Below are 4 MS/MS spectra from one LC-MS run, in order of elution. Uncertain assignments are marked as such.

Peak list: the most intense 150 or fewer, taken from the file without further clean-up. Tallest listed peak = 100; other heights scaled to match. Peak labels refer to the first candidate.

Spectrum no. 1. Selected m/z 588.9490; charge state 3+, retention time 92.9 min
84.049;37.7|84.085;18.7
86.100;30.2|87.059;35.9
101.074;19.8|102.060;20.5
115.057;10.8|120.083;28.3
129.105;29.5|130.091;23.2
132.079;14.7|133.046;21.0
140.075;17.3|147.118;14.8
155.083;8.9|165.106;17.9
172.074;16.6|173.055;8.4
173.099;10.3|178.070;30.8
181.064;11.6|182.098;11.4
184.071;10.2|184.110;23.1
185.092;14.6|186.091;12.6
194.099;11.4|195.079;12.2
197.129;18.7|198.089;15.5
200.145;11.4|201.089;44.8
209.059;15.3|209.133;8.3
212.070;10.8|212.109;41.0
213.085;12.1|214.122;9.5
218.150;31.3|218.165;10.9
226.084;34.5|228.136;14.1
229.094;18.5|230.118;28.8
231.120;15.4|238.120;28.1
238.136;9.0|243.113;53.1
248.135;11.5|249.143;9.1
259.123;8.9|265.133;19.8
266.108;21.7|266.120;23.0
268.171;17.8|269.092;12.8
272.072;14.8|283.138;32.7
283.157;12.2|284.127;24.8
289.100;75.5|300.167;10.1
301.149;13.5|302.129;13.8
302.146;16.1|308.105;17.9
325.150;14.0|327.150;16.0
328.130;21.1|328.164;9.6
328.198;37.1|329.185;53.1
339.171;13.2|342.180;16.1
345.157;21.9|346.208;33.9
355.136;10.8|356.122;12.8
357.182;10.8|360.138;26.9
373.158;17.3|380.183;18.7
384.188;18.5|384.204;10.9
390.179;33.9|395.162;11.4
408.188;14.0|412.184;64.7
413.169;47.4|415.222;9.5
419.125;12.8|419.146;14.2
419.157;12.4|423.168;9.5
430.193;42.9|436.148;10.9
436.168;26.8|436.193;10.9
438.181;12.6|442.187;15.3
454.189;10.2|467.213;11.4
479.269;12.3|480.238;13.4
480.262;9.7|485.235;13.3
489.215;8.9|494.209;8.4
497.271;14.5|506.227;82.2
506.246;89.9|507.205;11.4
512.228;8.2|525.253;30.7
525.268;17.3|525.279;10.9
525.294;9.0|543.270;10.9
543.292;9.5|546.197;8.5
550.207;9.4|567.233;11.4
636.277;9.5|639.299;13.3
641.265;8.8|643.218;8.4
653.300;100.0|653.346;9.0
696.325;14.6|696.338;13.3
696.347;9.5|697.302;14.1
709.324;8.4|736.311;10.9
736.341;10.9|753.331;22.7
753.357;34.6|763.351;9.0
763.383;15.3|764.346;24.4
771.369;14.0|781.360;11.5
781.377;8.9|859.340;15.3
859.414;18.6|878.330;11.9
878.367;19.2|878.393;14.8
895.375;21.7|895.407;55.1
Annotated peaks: none made
Interpretation: none found

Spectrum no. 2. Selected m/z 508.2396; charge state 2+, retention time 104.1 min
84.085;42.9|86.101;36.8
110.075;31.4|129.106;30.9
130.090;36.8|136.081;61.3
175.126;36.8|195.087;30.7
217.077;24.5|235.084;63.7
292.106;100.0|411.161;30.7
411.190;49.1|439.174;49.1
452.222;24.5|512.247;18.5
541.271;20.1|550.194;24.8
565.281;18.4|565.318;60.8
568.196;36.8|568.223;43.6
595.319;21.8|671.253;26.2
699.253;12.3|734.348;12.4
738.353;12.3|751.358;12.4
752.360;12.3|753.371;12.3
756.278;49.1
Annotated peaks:
- 235.084: b2
- 292.106: b3
- 439.174: b4
- 568.223: b5
- 699.253: b6
- 756.278: b7
- 217.077: b2-H2O
Interpretation: HN[Ammonia-loss]GFEMGLK
Chance of being right: 0.55

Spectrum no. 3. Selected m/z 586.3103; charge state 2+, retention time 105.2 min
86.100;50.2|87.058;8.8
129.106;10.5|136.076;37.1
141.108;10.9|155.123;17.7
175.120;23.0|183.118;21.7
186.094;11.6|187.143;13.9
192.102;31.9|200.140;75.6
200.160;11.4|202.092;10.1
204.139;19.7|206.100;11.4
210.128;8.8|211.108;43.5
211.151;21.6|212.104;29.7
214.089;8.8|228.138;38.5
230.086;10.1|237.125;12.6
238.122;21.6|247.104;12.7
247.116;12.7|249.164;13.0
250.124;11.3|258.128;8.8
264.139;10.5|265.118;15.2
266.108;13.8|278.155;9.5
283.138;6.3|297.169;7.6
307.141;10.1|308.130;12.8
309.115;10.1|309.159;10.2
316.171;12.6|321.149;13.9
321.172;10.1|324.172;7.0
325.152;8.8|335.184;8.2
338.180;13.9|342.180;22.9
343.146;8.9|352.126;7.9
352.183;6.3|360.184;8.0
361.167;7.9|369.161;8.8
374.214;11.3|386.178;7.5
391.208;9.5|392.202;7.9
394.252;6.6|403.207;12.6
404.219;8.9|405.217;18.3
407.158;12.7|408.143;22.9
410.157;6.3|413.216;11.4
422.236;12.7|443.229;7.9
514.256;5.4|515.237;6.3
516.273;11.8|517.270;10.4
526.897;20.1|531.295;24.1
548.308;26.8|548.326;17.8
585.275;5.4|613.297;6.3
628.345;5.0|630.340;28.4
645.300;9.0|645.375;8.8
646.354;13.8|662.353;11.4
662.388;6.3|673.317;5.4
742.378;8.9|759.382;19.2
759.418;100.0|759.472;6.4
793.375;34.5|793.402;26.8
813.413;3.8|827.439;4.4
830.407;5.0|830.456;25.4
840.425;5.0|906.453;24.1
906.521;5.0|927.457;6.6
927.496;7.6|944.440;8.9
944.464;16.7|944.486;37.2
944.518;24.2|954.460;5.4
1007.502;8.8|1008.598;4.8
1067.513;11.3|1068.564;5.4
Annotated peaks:
- 175.120: y1
- 338.180: y2
- 548.326: y4
- 662.353: y5
- 759.418: y6
- 830.456: y7
- 944.486: y8
- 228.138: b2
- 342.180: b3
- 413.216: b4
- 531.295: y4-NH3
- 742.378: y6-NH3
- 813.413: y7-NH3
- 927.457: y8-NH3
- 210.128: b2-H2O
- 211.108: b2-NH3
- 324.172: b3-H2O
- 325.152: b3-NH3
- 200.140: a2
- 309.159: int(PNP)
- 136.076: imm(Y)
Interpretation: NLNAPNPLYR
Chance of being right: 0.99
Peptide ends: one end was not made by the enzyme; Order not fixed by the main ion series: N1-L2, P7-L8

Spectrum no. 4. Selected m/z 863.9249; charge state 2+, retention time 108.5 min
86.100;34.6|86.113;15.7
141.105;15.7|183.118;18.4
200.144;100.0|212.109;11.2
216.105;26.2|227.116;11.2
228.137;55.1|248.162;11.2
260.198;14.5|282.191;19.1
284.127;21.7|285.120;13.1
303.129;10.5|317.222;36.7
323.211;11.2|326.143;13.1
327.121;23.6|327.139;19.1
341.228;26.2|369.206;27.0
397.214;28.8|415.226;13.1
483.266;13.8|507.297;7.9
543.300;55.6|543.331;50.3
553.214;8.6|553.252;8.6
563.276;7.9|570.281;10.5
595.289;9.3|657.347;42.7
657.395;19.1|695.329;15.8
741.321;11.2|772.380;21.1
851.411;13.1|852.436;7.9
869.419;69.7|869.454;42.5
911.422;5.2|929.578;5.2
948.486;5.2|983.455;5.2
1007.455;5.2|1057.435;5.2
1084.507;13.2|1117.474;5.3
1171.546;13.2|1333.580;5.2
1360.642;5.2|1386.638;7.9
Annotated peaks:
- 260.198: y2
- 317.222: y3
- 543.300: y5
- 657.347: y6
- 772.380: y7
- 869.419: y8
- 983.455: y9
- 1084.507: y10
- 1171.546: y11
- 1386.638: y13
- 228.137: b2
- 851.411: y8-H2O
- 323.211: b3-H2O
- 303.129: int(SQS)
Interpretation: NLISQSTNPN[Deamidated]NPEGLK
Chance of being right: 0.90
Other possibilities: NLISQSTNPNN[Deamidated]PEGLK (confidence 0.10)
Too few site-determining ions to place the modification firmly.
Order not fixed by the main ion series: N1-L2, S4-Q5, P12-E13, L15-K16

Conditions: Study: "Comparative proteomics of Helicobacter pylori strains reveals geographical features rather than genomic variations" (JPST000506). Recorded for this sample: organism: Helicobacter pylori. Enzymatic digestion was performed using trypsin.